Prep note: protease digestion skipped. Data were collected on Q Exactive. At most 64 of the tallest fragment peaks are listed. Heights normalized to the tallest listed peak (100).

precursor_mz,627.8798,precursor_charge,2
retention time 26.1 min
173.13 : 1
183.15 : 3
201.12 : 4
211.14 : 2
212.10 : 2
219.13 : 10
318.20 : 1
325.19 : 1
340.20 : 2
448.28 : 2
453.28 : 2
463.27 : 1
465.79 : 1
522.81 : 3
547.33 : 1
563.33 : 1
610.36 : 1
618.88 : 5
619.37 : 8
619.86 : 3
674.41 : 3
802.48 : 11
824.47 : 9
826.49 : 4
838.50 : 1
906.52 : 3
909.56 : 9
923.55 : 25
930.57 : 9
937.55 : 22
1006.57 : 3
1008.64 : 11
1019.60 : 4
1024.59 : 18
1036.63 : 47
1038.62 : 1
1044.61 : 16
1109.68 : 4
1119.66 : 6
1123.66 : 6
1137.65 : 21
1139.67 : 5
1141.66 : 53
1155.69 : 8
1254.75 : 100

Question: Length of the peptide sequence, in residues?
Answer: Peptide length = 11 residues.

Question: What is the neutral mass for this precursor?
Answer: Mass (neutral) 1253.745 Da, computed as (m/z − 1.00728) × 2.

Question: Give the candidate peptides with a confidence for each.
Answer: LPNKQRTVVTV (very strong)

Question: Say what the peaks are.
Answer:
m/z 183.15: a2
m/z 201.12: y2-18
m/z 211.14: b2
m/z 212.10: int. PN
m/z 219.13: y2
m/z 318.20: y3
m/z 325.19: b3
m/z 340.20: int. PNK
m/z 453.28: b4
m/z 465.79: y8^2+
m/z 522.81: y9^2+
m/z 563.33: b5-18
m/z 618.88: prec-18^2+
m/z 619.37: prec-17^2+
m/z 674.41: y6
m/z 802.48: y7
m/z 838.50: b7
m/z 909.56: a8
m/z 930.57: y8
m/z 937.55: b8
m/z 1008.64: a9
m/z 1019.60: b9-17
m/z 1036.63: b9
m/z 1044.61: y9
m/z 1109.68: a10
m/z 1119.66: b10-18
m/z 1123.66: y10-18
m/z 1137.65: b10
m/z 1141.66: y10
m/z 1254.75: prec

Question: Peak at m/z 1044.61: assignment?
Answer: Ion y9 is the peak at m/z 1044.61: the last 9 residues (NKQRTVVTV), charge 1+.

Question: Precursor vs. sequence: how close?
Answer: Taking 627.8801 as the calculated m/z, the error equals -0.4 ppm.

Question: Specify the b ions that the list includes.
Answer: b2, b3, b4, b7, b8, b9 and b10.